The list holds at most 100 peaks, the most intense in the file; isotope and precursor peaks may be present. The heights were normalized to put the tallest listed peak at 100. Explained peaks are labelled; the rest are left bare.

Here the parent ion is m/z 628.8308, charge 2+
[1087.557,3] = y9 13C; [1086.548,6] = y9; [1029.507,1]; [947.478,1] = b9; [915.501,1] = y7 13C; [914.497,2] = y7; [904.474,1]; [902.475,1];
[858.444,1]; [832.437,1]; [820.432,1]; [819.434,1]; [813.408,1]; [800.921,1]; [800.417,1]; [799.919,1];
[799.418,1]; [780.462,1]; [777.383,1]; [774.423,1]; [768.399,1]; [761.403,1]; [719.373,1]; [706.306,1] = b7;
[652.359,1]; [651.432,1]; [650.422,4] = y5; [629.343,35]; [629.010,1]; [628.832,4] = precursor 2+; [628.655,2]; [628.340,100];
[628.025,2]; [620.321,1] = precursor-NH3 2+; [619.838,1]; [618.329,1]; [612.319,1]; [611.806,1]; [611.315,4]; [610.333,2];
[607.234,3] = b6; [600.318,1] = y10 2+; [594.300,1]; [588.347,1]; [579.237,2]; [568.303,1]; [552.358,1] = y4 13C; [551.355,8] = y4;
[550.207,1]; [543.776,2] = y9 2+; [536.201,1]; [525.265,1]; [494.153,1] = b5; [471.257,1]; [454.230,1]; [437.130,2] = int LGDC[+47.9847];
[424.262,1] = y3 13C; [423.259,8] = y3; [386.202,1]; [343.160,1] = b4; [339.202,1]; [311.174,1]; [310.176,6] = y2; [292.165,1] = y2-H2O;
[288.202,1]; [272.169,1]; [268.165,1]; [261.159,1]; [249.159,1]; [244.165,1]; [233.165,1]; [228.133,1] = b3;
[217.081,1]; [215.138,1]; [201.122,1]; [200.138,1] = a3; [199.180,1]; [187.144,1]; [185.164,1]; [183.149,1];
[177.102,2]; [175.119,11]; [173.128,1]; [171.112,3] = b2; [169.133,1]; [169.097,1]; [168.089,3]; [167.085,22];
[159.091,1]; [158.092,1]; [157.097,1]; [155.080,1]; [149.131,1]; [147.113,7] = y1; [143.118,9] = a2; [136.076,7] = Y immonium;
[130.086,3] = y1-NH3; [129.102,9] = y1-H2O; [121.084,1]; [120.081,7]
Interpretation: GLGDC[+47.9847]LVKIYK, probability 90%
Modified residues: trioxidation on C5
Chemical formula: C55H93N13O18S
Error: -0.9 ppm
Matched intensity: 28%
Bonds covered: 10 of 10
Measured neutral mass: 1255.647 Da

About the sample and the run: Sample from Homo sapiens. Digestion enzyme: trypsin. Peptides were fragmented with HCD and the spectra were recorded on Orbitrap Fusion Lumos.